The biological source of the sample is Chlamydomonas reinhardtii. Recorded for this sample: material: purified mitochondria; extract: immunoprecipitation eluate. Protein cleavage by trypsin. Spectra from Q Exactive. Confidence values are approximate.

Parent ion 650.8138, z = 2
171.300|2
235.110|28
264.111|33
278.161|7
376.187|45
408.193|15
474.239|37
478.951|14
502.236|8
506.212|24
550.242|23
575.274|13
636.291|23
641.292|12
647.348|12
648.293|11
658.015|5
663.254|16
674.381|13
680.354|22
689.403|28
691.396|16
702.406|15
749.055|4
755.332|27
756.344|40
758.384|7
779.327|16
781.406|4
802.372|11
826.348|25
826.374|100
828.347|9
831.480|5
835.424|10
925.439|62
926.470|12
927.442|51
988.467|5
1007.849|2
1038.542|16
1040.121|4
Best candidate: DFIVANYAEMK - 0.99
Modifications: none | Theoretical neutral mass: 1299.6169 Da | Error: -3.0 ppm | Share of listed intensity explained: 35% | Cleavages seen: 5 of 10 | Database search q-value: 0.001 | Neutral mass: 1299.613 Da | Order not shown by the fragments: D1-F2, Y7-K11
Identified fragments:
mz,ion
641.292,y5
755.332,y6
826.374,y7
925.439,y8
1038.542,y9
376.187,b3
235.110,a2